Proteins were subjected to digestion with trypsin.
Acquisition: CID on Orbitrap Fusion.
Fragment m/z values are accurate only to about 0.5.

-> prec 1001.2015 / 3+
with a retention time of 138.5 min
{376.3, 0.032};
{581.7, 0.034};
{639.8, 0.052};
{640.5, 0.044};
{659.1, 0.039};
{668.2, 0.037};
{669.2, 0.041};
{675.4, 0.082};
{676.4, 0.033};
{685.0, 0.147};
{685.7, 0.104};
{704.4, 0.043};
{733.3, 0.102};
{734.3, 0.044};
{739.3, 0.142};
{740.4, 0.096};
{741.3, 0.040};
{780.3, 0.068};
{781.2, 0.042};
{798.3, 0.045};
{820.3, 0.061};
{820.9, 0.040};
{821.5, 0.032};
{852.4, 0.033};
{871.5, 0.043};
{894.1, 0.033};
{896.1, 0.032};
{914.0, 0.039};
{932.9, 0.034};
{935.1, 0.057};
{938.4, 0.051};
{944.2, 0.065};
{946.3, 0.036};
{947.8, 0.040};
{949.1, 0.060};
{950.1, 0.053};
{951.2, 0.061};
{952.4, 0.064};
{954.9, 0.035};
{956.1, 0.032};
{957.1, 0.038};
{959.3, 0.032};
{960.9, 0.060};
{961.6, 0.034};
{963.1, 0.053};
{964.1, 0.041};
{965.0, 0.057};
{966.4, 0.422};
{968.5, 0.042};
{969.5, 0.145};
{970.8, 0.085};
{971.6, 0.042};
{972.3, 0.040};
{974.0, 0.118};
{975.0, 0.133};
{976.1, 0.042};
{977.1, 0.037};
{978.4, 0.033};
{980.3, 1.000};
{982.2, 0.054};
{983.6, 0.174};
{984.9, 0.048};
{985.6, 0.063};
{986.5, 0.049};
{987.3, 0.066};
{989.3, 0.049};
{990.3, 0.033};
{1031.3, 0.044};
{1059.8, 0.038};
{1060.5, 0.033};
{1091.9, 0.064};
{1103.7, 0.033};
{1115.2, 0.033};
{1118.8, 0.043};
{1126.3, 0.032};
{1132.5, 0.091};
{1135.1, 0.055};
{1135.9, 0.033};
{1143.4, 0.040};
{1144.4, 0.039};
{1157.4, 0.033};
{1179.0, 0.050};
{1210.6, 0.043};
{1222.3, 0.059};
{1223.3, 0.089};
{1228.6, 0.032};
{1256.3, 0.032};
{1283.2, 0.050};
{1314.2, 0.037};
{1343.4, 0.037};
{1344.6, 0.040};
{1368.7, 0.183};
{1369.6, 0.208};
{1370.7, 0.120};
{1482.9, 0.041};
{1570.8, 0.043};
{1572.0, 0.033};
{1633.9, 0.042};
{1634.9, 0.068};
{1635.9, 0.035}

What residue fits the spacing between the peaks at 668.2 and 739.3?
Spacing 71.1 -> alanine (A), residue mass 71.0.

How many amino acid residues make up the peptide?
Residue count: 22.

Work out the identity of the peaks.
376.3 is y1 | 668.2 is b3 | 685.0 is y10^2 or y16^3 | 733.3 is y4 | 734.3 is y4 isotope | 739.3 is b4 | 1132.5 is y18^2 | 1135.1 is b18^2 | 1368.7 is y10 | 1633.9 is b12

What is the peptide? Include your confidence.
(+229.16)-M(+15.99)QYAPNTQVEILPQGHESPIFK(+229.16) - 99%

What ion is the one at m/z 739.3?
Ion: b4. m/z: 739.3. Corresponds to the first 4 residues (MQYA), charge 1+.

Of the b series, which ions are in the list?
b3, b4, b12 and b18.